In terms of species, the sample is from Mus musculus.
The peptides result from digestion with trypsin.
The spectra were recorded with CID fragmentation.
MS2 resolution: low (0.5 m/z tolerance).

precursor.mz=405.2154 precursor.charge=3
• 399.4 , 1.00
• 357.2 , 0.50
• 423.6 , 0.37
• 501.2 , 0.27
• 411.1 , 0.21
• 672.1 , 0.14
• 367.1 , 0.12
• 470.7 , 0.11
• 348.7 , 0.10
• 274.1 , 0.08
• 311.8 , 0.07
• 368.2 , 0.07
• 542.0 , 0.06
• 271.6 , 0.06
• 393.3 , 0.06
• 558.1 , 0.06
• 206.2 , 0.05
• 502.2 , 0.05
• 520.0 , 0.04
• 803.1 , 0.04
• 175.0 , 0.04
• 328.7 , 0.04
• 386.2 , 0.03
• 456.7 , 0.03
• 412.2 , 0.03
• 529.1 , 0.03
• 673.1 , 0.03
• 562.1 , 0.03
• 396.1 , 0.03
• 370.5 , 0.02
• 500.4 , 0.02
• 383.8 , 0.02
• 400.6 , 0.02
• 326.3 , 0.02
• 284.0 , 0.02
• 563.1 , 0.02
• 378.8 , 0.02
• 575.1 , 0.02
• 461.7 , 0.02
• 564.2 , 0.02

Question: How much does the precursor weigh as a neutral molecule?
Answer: Neutral mass: 1212.624 Da; formula: (m/z − 1.00728) × 3.

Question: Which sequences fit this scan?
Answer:
- [TMT6plex]-GVDGNMHVR - very strong

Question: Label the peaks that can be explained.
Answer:
ion	m/z
y1	175.0
y3²⁺	206.2
y4²⁺	271.6
y2	274.1
y5²⁺	328.7
y6-NH3²⁺	348.7
y6²⁺	357.2
b2	386.2
precursor-H2O³⁺	399.4
y3	411.1
y3 isotope	412.2
b7²⁺	470.7
b3	501.2
b3 isotope	502.2
y4	542.0
b4	558.1
b5	672.1
b5 isotope	673.1

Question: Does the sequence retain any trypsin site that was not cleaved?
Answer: None.